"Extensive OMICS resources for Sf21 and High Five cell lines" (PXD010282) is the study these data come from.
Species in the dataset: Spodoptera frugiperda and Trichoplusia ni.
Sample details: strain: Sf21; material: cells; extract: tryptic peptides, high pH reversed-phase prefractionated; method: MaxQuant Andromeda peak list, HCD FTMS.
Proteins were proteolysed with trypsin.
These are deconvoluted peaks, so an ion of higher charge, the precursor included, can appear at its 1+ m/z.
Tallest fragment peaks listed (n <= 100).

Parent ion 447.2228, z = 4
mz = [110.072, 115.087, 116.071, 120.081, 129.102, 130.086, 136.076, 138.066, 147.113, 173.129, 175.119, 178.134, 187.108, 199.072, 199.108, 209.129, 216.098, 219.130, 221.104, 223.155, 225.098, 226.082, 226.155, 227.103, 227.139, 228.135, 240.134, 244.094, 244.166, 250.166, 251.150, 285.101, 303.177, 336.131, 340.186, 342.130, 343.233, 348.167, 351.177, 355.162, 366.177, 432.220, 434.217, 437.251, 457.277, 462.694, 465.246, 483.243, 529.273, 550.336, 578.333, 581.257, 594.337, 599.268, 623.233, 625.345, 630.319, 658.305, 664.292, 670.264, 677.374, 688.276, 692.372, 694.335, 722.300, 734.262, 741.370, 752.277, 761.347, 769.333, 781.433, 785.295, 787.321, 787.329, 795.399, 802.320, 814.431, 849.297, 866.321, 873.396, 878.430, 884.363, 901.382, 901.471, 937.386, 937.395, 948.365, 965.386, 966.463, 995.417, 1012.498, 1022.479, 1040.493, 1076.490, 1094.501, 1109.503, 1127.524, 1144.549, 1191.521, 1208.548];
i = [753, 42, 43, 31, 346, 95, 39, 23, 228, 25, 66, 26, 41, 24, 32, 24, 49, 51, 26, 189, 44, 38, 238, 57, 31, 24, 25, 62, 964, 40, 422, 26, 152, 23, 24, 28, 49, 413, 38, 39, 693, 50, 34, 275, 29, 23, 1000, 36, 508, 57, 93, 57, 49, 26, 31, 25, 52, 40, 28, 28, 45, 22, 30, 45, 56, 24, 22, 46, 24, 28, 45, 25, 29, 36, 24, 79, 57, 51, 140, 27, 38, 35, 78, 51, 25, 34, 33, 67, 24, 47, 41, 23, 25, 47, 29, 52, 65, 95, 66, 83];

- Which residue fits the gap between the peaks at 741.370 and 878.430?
  The observed gap, 137.060, agrees with the residue mass of histidine (H), 137.059.

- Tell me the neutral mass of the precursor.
  1784.862 Da, which is the difference m/z − 1.00728 multiplied by 4.

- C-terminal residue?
  Lysine, i.e. K.

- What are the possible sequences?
  HLDVINESHM(ox)HNVPK - very high, 99%

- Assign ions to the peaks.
  110.072 H immonium; 129.102 y(1)-18; 130.086 y(1)-17; 147.113 y(1); 216.098 int NE-28; 223.155 a(2); 225.098 int SH; 226.082 int NE-18; 226.155 y(2)-18; 227.139 y(2)-17; 228.135 int IN; 244.094 int NE; 244.166 y(2); 251.150 b(2); 285.101 int HM(ox); 343.233 y(3); 348.167 b(3)-18; 351.177 int HNV; 366.177 b(3); 437.251 a(4); 457.277 y(4); 465.246 b(4); 550.336 a(5); 578.333 b(5); 594.337 y(5); 677.374 y(6)-64; 692.372 b(6); 741.370 y(6); 814.431 y(7)-64; 878.430 y(7); 1076.490 y(9)-18; 1094.501 y(9); 1144.549 y(10)-64; 1191.521 y(10)-17; 1208.548 y(10)